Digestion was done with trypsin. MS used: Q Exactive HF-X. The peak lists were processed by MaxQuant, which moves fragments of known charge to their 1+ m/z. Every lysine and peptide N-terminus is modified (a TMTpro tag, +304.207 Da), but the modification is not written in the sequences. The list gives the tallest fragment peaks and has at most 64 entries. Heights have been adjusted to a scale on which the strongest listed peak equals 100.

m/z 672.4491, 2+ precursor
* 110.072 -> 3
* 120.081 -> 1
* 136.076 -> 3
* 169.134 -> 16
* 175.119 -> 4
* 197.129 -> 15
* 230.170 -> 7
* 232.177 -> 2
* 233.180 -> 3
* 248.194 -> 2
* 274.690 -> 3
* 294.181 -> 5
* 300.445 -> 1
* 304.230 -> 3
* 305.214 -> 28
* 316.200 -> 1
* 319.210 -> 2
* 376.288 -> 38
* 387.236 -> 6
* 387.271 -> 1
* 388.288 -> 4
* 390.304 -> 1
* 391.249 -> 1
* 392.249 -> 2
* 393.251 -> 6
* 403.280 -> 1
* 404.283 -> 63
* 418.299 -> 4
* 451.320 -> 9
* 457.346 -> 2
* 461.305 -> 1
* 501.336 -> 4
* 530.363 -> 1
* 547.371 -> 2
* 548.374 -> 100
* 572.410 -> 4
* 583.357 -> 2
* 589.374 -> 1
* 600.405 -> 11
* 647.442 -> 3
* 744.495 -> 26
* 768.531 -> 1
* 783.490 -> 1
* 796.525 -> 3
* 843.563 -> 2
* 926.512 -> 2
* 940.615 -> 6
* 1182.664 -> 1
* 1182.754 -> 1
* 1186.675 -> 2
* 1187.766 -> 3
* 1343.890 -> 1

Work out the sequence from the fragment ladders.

With a charge of 2+, the precursor at m/z 672.4491 amounts to 1342.884 Da as a neutral molecule.

The y-ion series, read from the C-terminus, with a start of 19.018 (water plus a proton):
y1 451.320: +432.302 = K(+304.21)
y2 548.374: +97.054 = P
y3 647.442: +99.068 = V
y4 744.495: +97.053 = P
y5 843.563: +99.068 = V
y6 940.615: +97.052 = P
From the end of the y ladder to the whole peptide (MH+): 403.28 = V with the terminal +304.21

b series, read from the N-terminus, starting from a proton (1.007):
b1 404.283: +403.276 = V with the terminal +304.21
b2 501.336: +97.053 = P
b3 600.405: +99.069 = V
b5 796.525: +196.120 = a gap that may be P + V (this step gives no order)
What is left from the last b ion to MH+ less water: 529.36 = a gap that may be K(+304.21) + P (this step gives no order)

VPVPVPK matches; calculated mass 1342.883 Da.

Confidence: firm
Fragment matches: y(1) (451.320), y(2) (548.374), y(3) (647.442), y(4) (744.495), y(5) (843.563), y(6) (940.615), b(1) (404.283), b(2) (501.336), b(3) (600.405), b(5) (796.525), y(2)-H2O (530.363), a(1) (376.288), a(3) (572.410), a(5) (768.531), p (1343.890), internal PV-CO (169.134), internal PV (197.129), internal PVP (294.181), internal PVPV (393.251), cleaved tag (305.214)